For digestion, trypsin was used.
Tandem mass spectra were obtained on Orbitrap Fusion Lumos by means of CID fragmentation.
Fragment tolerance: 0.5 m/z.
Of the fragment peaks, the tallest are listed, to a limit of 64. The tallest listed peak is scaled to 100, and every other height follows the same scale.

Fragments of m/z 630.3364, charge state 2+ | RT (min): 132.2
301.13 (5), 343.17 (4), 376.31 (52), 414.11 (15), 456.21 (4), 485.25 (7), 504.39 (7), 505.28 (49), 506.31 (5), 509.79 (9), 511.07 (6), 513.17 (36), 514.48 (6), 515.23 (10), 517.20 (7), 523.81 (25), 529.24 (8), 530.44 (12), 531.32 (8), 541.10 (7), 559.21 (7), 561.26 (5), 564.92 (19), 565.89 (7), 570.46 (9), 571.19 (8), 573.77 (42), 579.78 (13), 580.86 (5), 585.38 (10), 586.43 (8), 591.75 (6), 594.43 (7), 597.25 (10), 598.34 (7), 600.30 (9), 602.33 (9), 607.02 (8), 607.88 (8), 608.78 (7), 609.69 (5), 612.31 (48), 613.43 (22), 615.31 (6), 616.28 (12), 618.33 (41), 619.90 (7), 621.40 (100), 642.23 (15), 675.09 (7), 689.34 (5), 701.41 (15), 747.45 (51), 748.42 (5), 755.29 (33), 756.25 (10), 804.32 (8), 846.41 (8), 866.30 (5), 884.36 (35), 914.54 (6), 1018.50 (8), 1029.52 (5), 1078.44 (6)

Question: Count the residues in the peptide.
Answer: Residue count: 9.

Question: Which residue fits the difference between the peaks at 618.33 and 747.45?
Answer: Spacing 129.12 -> glutamate (E), residue mass 129.04.

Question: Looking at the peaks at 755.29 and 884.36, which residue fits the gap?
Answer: The two peaks differ by 129.07; this matches glutamate (E), residue mass 129.04.

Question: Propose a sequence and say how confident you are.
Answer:
1. [Acetyl]-AQDGVELEK[TMT6plex] | very strong, 99%

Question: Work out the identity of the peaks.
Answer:
ion	m/z
y1	376.31
y2	505.28
y3	618.33
y4	747.45
y5	846.41
y7	1018.50
y7++	509.79
y8++	573.77
b4	414.11
b5	513.17
b6	642.23
b7	755.29
b8	884.36
y3-H2O	600.30
y8-H2O++	564.92
b8-H2O	866.30
a5	485.25
precursor-H2O++	621.40
y2 13C	506.31
y4 13C	748.42
b7 13C	756.25

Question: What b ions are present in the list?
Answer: b4, b5, b6, b7 and b8.

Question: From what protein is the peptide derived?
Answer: Shiftless antiviral inhibitor of ribosomal frameshifting protein homolog (Shfl, Q5RJN4), residues 2 to 10.

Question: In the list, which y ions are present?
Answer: y1, y2, y3, y4, y5, y7 and y8.

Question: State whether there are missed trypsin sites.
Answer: None present.